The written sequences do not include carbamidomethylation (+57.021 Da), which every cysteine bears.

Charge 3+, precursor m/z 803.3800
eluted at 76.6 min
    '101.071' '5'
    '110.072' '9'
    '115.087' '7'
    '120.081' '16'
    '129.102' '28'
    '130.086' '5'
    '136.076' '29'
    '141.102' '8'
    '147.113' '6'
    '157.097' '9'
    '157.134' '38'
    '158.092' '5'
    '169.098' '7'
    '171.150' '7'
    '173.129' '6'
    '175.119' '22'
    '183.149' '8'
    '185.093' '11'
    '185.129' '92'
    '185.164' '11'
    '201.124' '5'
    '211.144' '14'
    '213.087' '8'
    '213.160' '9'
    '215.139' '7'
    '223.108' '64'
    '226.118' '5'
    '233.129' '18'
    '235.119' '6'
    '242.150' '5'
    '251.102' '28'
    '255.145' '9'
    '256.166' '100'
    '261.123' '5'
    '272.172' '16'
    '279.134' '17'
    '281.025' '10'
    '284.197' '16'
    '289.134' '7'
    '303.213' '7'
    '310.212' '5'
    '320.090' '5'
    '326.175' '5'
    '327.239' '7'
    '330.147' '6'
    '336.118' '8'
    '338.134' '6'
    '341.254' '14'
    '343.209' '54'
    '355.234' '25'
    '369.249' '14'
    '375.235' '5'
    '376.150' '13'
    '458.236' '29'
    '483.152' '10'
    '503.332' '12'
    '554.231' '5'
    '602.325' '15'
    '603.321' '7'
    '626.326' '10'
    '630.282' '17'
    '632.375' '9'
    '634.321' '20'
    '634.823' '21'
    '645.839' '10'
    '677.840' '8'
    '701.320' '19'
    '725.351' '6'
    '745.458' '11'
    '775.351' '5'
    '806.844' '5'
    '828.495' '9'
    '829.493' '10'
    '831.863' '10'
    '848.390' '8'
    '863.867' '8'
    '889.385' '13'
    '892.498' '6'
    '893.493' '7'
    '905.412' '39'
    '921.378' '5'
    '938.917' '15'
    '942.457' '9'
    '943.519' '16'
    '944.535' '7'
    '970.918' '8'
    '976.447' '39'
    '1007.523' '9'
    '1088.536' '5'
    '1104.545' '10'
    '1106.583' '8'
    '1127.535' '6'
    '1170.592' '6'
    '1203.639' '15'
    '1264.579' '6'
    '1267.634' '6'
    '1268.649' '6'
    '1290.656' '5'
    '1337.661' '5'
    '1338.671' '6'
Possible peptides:
#1 IAALVVDNGSGM(ox)CKAGFAGDDAPR: 99%
Modifications: oxidation on M12 | Formula: C100H162N30O35S2 | Theoretical neutral mass: 2407.1260 Da | Intensity explained: 51% | Cleavages seen: 18 of 23
Ions assigned: 120.08 [F immonium] | 141.10 [internal AP-CO] | 157.13 [a2] | 158.09 [y1-NH3] | 169.10 [internal AP] | 175.12 [y1] | 185.13 [b2] | 185.16 [internal LV-CO] | 213.16 [internal LV] | 255.15 [y2-NH3] | 256.17 [b3] | 272.17 [y2] | 284.20 [internal ALV] | 289.13 [internal CK] | 341.25 [a4] | 343.21 [y3] | 355.23 [internal AALV] | 369.25 [b4] | 458.24 [y4] | 630.28 [y6] | 701.32 [y7] | 806.84 [y16²⁺] | 831.86 [y17-CH4SO²⁺] | 848.39 [y8] | 863.87 [y17²⁺] | 889.39 [y18-CH4SO²⁺] | 905.41 [y9] | 921.38 [y18²⁺] | 938.92 [y19-CH4SO²⁺] | 970.92 [y19²⁺] | 976.45 [y10] | 1104.55 [y11] | 1127.54 [b12-NH3] | 1264.58 [y12]

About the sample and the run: Sample species: Homo sapiens. Experimental condition: material: peripheral blood mononuclear cells; treatment: inflammatory stimulation plus dexamethasone; extract: nuclear proteins; method: Q Exactive LC-MS/MS. Fragmentation was done with HCD.